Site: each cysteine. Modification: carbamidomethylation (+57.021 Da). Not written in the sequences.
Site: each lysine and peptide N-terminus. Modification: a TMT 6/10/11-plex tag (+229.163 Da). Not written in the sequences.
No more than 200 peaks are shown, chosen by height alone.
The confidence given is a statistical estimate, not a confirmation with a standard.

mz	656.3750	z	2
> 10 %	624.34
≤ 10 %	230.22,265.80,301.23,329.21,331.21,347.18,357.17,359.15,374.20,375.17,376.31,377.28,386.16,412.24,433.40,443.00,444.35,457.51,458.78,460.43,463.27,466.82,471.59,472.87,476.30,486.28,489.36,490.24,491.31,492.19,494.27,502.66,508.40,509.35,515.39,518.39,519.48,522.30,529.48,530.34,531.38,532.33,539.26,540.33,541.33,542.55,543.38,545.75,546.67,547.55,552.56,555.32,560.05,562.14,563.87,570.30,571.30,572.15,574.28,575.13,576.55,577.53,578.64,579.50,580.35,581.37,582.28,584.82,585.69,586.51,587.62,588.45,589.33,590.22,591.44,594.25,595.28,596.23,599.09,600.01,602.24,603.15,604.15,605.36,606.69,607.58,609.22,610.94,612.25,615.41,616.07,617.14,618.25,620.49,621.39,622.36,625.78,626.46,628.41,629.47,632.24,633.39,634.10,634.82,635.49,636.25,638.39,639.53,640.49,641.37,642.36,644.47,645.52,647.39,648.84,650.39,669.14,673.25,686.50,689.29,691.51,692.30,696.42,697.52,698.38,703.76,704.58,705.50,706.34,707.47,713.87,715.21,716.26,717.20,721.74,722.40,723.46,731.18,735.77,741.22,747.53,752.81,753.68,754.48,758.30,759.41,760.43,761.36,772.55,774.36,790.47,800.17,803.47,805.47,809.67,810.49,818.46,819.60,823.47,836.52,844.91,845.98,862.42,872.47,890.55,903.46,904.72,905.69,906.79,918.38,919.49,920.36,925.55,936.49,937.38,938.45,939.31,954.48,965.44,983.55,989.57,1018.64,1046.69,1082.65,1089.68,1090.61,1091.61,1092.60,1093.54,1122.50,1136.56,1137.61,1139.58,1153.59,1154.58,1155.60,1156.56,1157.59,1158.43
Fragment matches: [(647.39, "prec-H2O++")]
Candidate peptides:
1) VM(+15.99)ESMLK, probability 0.85
Elemental formula: C51[13C]8H104N10[15N]2O16S2
Precursor error: +0.8 ppm
Cleavages seen: 0 of 6
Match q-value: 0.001
Residues the ladder does not order: V1-K7

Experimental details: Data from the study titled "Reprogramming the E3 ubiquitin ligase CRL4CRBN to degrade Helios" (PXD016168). The origin of the sample is Homo sapiens. Proteins were cut into peptides with trypsin. Note that the data were acquired on Orbitrap Fusion Lumos with CID fragmentation. Fragment masses are of low resolution, good to about 0.5 m/z.